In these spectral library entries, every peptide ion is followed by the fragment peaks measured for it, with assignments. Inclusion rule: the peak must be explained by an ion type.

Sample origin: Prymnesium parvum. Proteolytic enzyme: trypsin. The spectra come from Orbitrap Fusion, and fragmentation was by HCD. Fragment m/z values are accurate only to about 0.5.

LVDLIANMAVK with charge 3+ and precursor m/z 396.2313
mz[129.1]=14 "y1-H2O"
mz[130.1]=21 "y1-NH3"
mz[147.1]=35 "y1"
mz[185.1]=52 "a2"
mz[213.2]=29 "b2"
mz[229.2]=19 "y2-NH3"
mz[246.2]=36 "y2"
mz[300.2]=18 "a3 or y3-NH3"
mz[317.2]=53 "y3"
mz[328.2]=100 "b3"
mz[413.3]=11 "a4"
mz[441.2]=16 "b4"
mz[442.1]=4 "b4 isotope"
mz[448.3]=10 "y4"
mz[562.3]=9 "y5"
mz[633.3]=15 "y6"
Estimated confidence: 99%

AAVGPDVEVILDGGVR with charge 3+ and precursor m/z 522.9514
mz[143.1]=16 "b2"
mz[175.2]=24 "y1"
mz[274.2]=11 "y2"
mz[331.1]=15 "y3"
mz[388.3]=71 "y4"
mz[503.3]=87 "y5"
mz[504.4]=21 "y5 isotope"
mz[616.3]=100 "y6"
mz[729.4]=33 "y7"
mz[739.4]=41 "b8"
mz[838.5]=20 "b9"
mz[957.6]=18 "y9"
Estimated confidence: 99%

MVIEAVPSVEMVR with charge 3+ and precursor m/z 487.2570
mz[157.2]=23 "y1-H2O"
mz[175.2]=53 "y1"
mz[203.1]=86 "a2"
mz[213.1]=17 "b2-H2O"
mz[231.2]=49 "b2"
mz[274.2]=16 "y2"
mz[316.2]=12 "a3"
mz[326.2]=12 "b3-H2O"
mz[344.2]=19 "b3"
mz[388.3]=13 "y3-NH3"
mz[405.3]=44 "y3"
mz[409.2]=28 "y7++"
mz[445.3]=14 "a4"
mz[473.2]=31 "b4"
mz[534.3]=69 "y4"
mz[544.3]=39 "b5"
mz[633.4]=51 "y5"
mz[643.3]=14 "b6 or b12++"
mz[720.5]=84 "y6"
mz[817.4]=100 "y7"
mz[969.6]=11 "y9-H2O"
Estimated confidence: 99%